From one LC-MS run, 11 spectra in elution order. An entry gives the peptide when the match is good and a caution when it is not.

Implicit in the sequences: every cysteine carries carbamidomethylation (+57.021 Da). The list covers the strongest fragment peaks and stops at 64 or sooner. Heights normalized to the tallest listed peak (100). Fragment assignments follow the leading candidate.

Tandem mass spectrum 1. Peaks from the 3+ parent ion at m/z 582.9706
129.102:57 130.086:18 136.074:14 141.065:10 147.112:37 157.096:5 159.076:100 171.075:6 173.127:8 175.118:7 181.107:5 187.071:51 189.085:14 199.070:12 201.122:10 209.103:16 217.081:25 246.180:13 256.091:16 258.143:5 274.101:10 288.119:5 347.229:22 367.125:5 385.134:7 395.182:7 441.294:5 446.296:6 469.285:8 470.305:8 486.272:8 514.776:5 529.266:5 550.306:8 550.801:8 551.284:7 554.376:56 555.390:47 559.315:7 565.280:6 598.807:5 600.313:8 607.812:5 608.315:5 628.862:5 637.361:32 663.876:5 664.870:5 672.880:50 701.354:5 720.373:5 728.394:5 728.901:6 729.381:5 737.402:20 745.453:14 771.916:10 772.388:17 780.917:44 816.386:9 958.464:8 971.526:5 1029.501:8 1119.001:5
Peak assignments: 129.102 -> y1-H2O | 130.086 -> y1-NH3 | 147.112 -> y1 | 157.096 -> int GV | 159.076 -> a2 | 173.127 -> int VT-CO | 187.071 -> b2 | 189.085 -> int SE-CO | 199.070 -> int SE-H2O | 201.122 -> int VT | 217.081 -> int SE | 246.180 -> y2 | 256.091 -> b3-H2O | 258.143 -> int GVT | 274.101 -> b3 | 288.119 -> int ASE | 347.229 -> y3 | 385.134 -> b4-H2O | 446.296 -> y4 | 550.306 -> y10-H2O++ | 550.801 -> y10-NH3++ | 559.315 -> y10++ | 637.361 -> y12++ | 663.876 -> y13-H2O++ | 672.880 -> y13++ | 728.394 -> y14-H2O++ | 728.901 -> y14-H2O++ 13C | 737.402 -> y14++ | 745.453 -> y7 | 771.916 -> y15-H2O++ | 780.917 -> y15++
Possible peptides:
* DASEAGVTRN(+0.98)GNKVTVK - 95%
Precursor error: -0.5 ppm | Matched intensity: 66%

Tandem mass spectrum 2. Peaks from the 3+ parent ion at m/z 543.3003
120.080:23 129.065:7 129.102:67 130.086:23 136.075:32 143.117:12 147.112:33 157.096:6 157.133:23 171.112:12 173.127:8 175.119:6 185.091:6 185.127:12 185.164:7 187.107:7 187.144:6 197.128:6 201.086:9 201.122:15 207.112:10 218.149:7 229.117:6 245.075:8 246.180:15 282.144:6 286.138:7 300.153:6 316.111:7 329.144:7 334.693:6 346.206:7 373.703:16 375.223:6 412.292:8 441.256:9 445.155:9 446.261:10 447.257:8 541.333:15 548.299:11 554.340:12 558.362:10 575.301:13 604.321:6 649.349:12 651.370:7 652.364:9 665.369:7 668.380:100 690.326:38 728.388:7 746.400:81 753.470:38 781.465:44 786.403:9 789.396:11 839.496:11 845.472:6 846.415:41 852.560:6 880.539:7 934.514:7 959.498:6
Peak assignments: 129.102 -> y1-H2O | 130.086 -> y1-NH3 | 147.112 -> y1 | 246.180 -> y2 | 282.144 -> int VAE-H2O | 300.153 -> int VAE | 316.111 -> int N(+0.98)EA | 329.144 -> int AEQ | 375.223 -> y3 | 412.292 -> b4 | 445.155 -> int N(+0.98)EAE | 446.261 -> y4 | 541.333 -> b5 | 575.301 -> y5 | 652.364 -> b6-NH3 | 690.326 -> y6 | 789.396 -> y7 | 839.496 -> b8 | 846.415 -> y8 | 959.498 -> y9
Possible peptides:
* KIVAEQLGVN(+0.98)EAEVK - 99%
Precursor error: -2.3 ppm | Matched intensity: 34%

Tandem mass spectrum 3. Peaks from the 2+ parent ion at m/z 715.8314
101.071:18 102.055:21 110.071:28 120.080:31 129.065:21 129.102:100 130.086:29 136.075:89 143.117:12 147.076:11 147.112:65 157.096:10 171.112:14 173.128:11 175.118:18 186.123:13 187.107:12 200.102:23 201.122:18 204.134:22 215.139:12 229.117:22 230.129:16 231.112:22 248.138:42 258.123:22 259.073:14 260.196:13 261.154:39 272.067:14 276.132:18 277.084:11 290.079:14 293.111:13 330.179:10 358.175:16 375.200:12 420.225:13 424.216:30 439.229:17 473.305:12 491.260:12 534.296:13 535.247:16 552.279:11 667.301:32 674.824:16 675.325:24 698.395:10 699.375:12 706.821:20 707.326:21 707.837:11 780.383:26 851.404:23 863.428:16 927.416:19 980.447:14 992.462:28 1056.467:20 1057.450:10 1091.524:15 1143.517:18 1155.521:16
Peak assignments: 101.071 -> a1 | 102.055 -> Imm-E | 120.080 -> Imm-F | 129.102 -> y1-H2O | 130.086 -> y1-NH3 | 136.075 -> Imm-Y | 147.112 -> y1 | 186.123 -> y2-H2O | 187.107 -> y2-NH3 | 201.122 -> int VE-CO | 204.134 -> y2 | 229.117 -> int VE | 248.138 -> a2 | 258.123 -> b2-H2O | 259.073 -> int EM(+15.99)-H2O | 261.154 -> y3 | 276.132 -> b2 | 277.084 -> int EM(+15.99) | 358.175 -> b3-NH3 | 375.200 -> b3 | 424.216 -> y4 | 535.247 -> y5-NH3 | 552.279 -> y5 | 667.301 -> y6 | 706.821 -> p-H2O++ | 707.326 -> p-H2O++ 13C | 780.383 -> y7 | 927.416 -> y8 | 992.462 -> y9-CH4SO | 1056.467 -> y9 | 1091.524 -> y10-CH4SO | 1155.521 -> y10
Possible peptides:
* QFVEM(+15.99)IN(+0.98)QYGGK - 95%
Precursor error: -4.6 ppm | Matched intensity: 64%

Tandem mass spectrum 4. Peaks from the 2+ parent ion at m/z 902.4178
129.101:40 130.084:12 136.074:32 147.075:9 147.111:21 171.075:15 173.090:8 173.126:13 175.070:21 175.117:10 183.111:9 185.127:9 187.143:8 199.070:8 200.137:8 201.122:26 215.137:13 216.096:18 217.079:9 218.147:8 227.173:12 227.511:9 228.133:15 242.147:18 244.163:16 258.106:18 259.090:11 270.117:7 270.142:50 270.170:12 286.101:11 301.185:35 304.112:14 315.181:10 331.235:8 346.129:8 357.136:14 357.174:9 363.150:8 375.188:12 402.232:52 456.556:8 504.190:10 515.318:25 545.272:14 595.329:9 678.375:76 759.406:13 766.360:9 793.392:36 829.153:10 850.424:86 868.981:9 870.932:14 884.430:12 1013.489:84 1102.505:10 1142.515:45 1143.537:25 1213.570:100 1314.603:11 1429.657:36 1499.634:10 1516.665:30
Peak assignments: 129.101 -> y1-H2O | 130.084 -> y1-NH3 | 136.074 -> Imm-Y | 147.075 -> a2 | 147.111 -> y1 | 173.090 -> int TA | 173.126 -> int SI-CO | 175.070 -> b2 | 183.111 -> int SI-H2O | 187.143 -> int IT-CO | 199.070 -> int N(+0.98)T-H2O | 201.122 -> int SI | 215.137 -> int IT | 217.079 -> int N(+0.98)T | 244.163 -> y2 | 270.142 -> b3-H2O | 286.101 -> int SN(+0.98)T-H2O | 301.185 -> y3 | 304.112 -> int SN(+0.98)T | 357.174 -> b4-H2O | 375.188 -> b4 | 402.232 -> y4 | 515.318 -> y5 | 678.375 -> y6 | 793.392 -> y7 | 850.424 -> y8 | 1013.489 -> y9 | 1142.515 -> y10 | 1213.570 -> y11 | 1314.603 -> y12 | 1429.657 -> y13 | 1499.634 -> y14-NH3 | 1516.665 -> y14
Possible peptides:
* SSISN(+0.98)TAEYGDYITGPK - 90%
Precursor error: +0.0 ppm | Matched intensity: 73%

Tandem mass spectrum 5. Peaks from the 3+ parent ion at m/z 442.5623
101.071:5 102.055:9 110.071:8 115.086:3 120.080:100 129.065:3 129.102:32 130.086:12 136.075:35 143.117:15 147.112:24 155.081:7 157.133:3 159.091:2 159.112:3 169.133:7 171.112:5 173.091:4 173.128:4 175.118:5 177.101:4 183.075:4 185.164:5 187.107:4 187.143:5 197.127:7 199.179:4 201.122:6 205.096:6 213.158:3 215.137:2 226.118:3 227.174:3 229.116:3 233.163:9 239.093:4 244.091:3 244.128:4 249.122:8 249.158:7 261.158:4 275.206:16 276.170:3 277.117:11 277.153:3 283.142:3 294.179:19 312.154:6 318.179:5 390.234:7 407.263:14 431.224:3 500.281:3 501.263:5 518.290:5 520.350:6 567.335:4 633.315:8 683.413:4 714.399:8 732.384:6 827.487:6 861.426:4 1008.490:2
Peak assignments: 101.071 -> Imm-Q | 102.055 -> Imm-E | 120.080 -> Imm-F | 129.102 -> y1-H2O | 130.086 -> y1-NH3 | 147.112 -> y1 | 177.101 -> a2 | 187.107 -> y3-NH3++ | 205.096 -> b2 | 275.206 -> y2 | 318.179 -> b3 | 390.234 -> y3 | 500.281 -> y4-H2O | 501.263 -> y4-NH3 | 518.290 -> y4 | 633.315 -> y5 | 732.384 -> y6 | 861.426 -> y7 | 1008.490 -> y8
Possible peptides:
* FGIFEVDQN(+0.98)KK - 98%
Precursor error: -0.9 ppm | Matched intensity: 48%

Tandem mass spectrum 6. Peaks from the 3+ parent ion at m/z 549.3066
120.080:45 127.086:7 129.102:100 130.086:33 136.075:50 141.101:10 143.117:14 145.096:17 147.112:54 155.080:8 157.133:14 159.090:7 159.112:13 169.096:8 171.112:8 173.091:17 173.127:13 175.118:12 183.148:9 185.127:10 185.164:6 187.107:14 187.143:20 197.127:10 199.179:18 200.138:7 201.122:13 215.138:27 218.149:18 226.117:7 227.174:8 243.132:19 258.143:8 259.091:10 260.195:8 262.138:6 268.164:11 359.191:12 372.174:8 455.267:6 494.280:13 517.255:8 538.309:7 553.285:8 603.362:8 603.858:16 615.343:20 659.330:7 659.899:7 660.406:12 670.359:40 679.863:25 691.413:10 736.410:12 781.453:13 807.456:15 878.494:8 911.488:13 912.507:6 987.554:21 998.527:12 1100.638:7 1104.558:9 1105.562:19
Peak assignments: 129.102 -> y1-H2O | 130.086 -> y1-NH3 | 145.096 -> a2 | 147.112 -> y1 | 155.080 -> b2-H2O | 159.112 -> y3++ | 173.091 -> b2 | 200.138 -> y2-H2O | 201.122 -> y2-NH3 | 218.149 -> y2 | 258.143 -> int LGS | 268.164 -> b3-H2O | 372.174 -> int IEE | 494.280 -> y10++ | 615.343 -> y12++ | 679.863 -> y13++ | 736.410 -> y14++ | 987.554 -> y10 | 1100.638 -> y11
Possible peptides:
* ATIEELGSAARVEVAK via the M+2 peak - 99%
Matched intensity: 41%

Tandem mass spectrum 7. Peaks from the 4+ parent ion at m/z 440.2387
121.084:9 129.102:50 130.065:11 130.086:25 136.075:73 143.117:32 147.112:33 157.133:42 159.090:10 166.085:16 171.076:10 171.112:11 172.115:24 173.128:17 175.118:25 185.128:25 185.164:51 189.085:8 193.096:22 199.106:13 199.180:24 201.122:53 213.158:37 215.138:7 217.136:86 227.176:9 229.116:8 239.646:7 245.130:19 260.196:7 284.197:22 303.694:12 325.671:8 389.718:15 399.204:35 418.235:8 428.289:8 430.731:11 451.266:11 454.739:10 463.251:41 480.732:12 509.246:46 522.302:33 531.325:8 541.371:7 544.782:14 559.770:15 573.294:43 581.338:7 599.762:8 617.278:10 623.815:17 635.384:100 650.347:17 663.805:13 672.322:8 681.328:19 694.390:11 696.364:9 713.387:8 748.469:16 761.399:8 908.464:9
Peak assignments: 129.102 -> y1-H2O | 130.086 -> y1-NH3 | 136.075 -> Imm-Y | 147.112 -> y1 | 185.164 -> a2 | 213.158 -> b2 | 284.197 -> b3 | 303.694 -> y4++ | 389.718 -> y6++ | 454.739 -> y7-NH3++ | 463.251 -> y7++ | 544.782 -> y8++ | 573.294 -> y9++ | 623.815 -> y10++ | 672.322 -> y11-H2O++ | 681.328 -> y11++ | 761.399 -> y6-NH3 | 908.464 -> y7-NH3
Possible peptides:
* VLAIN(+0.98)TGYFGDRFRK - 90%
Precursor error: -0.2 ppm | Matched intensity: 35%

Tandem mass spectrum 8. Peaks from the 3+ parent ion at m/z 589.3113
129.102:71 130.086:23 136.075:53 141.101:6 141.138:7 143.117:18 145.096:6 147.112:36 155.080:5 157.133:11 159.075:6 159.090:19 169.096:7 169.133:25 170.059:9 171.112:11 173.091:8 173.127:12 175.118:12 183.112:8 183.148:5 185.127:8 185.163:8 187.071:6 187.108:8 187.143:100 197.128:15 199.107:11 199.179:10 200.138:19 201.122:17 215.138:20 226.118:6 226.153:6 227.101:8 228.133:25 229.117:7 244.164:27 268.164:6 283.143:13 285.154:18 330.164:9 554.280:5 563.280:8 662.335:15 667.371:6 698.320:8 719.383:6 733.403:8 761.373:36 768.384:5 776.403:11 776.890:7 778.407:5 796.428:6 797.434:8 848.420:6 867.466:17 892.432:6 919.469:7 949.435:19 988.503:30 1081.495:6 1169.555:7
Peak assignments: 129.102 -> y1-H2O | 130.086 -> y1-NH3 | 147.112 -> y1 | 187.143 -> a2 | 197.128 -> b2-H2O | 215.138 -> b2 | 226.153 -> y2-H2O | 244.164 -> y2 | 330.164 -> b3 | 554.280 -> y10-H2O++ | 563.280 -> y10++ | 662.335 -> y12++ | 778.407 -> b7 | 988.503 -> y9
Possible peptides:
* TIDLPTHPNSFALN(+0.98)PK - 45%
* TIDLPTHPN(+0.98)SFALNPK - 35%
* none of these - 20%
Positional isomers that this scan does not fully resolve.

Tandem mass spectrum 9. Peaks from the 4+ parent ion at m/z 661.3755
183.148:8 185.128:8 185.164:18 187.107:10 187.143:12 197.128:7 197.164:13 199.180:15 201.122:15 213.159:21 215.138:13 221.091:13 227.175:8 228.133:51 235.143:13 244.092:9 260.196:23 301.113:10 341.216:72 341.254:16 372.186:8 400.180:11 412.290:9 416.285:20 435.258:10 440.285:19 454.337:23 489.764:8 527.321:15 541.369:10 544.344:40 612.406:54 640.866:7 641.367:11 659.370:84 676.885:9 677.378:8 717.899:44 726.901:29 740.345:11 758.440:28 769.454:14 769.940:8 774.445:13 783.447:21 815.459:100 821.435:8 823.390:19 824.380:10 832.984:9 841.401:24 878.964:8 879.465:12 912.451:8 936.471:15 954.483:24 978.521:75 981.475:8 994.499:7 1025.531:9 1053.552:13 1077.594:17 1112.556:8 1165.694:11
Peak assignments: 185.164 -> int VI-CO | 187.143 -> int TI-CO | 197.128 -> int TI-H2O | 199.180 -> int II-CO | 201.122 -> int IS | 213.159 -> int VI | 215.138 -> int TI | 221.091 -> int YG | 227.175 -> int II | 244.092 -> int N(+0.98)Q | 260.196 -> y2 | 301.113 -> int N(+0.98)QG | 341.254 -> b3 | 400.180 -> int GVN(+0.98)Q | 416.285 -> y4 | 454.337 -> b4 | 489.764 -> y9++ | 527.321 -> y5-NH3 | 541.369 -> b5 | 544.344 -> y5 | 612.406 -> b6 | 640.866 -> b13++ | 641.367 -> b13++ 13C | 659.370 -> y6 | 717.899 -> b15-H2O++ | 726.901 -> b15++ | 758.440 -> y7 | 774.445 -> b16-H2O++ | 783.447 -> b16++ | 815.459 -> y8 | 832.984 -> b17++ | 978.521 -> y9 | 1077.594 -> y10 | 1165.694 -> b12
Possible peptides:
* KVIISAPGGKDVDATIVYGVN(+0.98)QGVLK - 98%
Precursor error: +1.4 ppm | Matched intensity: 65%

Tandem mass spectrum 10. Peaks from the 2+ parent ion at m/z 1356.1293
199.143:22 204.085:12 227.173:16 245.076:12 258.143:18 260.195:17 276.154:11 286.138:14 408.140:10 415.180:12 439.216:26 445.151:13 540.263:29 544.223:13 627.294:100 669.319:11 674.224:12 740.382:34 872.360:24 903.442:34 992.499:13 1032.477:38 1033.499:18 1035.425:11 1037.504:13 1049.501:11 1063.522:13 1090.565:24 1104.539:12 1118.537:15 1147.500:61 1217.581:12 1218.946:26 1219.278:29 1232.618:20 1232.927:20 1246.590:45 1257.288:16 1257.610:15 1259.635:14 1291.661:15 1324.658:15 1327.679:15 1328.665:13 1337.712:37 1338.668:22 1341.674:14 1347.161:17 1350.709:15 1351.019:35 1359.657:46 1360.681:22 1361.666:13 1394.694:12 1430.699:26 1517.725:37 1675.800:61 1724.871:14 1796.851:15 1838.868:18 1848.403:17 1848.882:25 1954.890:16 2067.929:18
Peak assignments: 199.143 -> b2 | 245.076 -> int DE | 258.143 -> y2-H2O | 276.154 -> y2 | 286.138 -> int VAD | 408.140 -> int DEY | 415.180 -> int VADE | 439.216 -> y3 | 445.151 -> int ADEE | 540.263 -> y4 | 627.294 -> y5 | 740.382 -> y6 | 872.360 -> b8 | 903.442 -> y7 | 1032.477 -> y8 | 1035.425 -> b9 | 1147.500 -> y9 | 1246.590 -> y10 | 1359.657 -> y11 | 1430.699 -> y12 | 1517.725 -> y13 | 1675.800 -> y15 | 1838.868 -> y16 | 2067.929 -> y18
Possible peptides:
* VVADEENDYGTSALVDEYISTYEK via the M+1 peak - 90%
Matched intensity: 51%

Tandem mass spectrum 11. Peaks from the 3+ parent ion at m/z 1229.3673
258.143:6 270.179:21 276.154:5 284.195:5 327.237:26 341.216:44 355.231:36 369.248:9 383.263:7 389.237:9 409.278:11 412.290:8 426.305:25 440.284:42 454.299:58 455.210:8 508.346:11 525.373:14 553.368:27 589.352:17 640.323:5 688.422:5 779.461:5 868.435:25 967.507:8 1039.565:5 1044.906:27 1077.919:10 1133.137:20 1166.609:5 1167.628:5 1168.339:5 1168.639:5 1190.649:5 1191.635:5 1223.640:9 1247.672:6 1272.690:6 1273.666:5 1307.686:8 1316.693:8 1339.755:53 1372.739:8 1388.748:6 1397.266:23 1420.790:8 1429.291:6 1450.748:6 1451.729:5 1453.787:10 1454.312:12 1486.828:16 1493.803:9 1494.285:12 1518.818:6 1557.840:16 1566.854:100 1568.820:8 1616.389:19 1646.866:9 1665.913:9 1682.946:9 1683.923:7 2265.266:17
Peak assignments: 258.143 -> y2-H2O | 270.179 -> int GLV | 276.154 -> y2 | 284.195 -> int IGL | 327.237 -> a4 | 355.231 -> b4 | 369.248 -> int GLVV | 383.263 -> int IGLV | 389.237 -> y3 | 409.278 -> int LVVP | 426.305 -> a5 | 454.299 -> b5 | 455.210 -> int PELN(+0.98) | 525.373 -> a6 | 553.368 -> b6 | 589.352 -> y5 | 640.323 -> int PELN(+0.98)GK | 688.422 -> y6 | 779.461 -> b8 | 1133.137 -> y22++ | 1190.649 -> y23++ | 1339.755 -> y26++ | 1372.739 -> y13-NH3 | 1388.748 -> y27-NH3++ | 1397.266 -> y27++ | 1420.790 -> b14 | 1486.828 -> y14 | 1557.840 -> y30-H2O++ | 1566.854 -> y30++ | 1616.389 -> y31++ | 1665.913 -> y32++ | 1682.946 -> y16 | 2265.266 -> y22
Possible peptides:
* AIGLVVPELN(+0.98)GKLDGAAQRVPVPTGSLTELVSILEK via the M+1 peak - 90%
Matched intensity: 64%

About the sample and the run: The digest was prepared with trypsin. Acquisition details: instrument Q Exactive Plus, fragmentation HCD.